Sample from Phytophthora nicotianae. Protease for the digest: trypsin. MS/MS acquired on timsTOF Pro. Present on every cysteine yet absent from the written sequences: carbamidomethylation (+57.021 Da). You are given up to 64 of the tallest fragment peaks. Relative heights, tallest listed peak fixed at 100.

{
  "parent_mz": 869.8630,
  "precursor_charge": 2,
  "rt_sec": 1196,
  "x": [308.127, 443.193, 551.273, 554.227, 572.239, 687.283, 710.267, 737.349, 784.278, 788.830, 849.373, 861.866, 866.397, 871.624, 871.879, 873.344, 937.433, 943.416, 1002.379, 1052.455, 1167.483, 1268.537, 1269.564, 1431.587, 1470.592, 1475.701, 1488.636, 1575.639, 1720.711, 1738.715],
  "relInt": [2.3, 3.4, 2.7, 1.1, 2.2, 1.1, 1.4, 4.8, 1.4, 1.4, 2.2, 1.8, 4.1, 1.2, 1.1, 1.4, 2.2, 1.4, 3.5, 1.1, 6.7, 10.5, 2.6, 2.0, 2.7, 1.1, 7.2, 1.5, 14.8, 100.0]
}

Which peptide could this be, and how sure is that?
YSGYTDDAEWTDSTK, 0.99

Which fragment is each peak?
308.127	b3
551.273	y5
554.227	b5-18
572.239	b5
737.349	y6
784.278	b7-18
849.373	y7-17
866.397	y7
873.344	b8
937.433	y8
1002.379	b9
1052.455	y9
1167.483	y10
1268.537	y11
1431.587	y12
1470.592	y13-18
1488.636	y13
1575.639	y14
1738.715	precursor

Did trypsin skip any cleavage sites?
Count: 0.

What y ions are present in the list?
y5, y6, y7, y8, y9, y10, y11, y12, y13 and y14.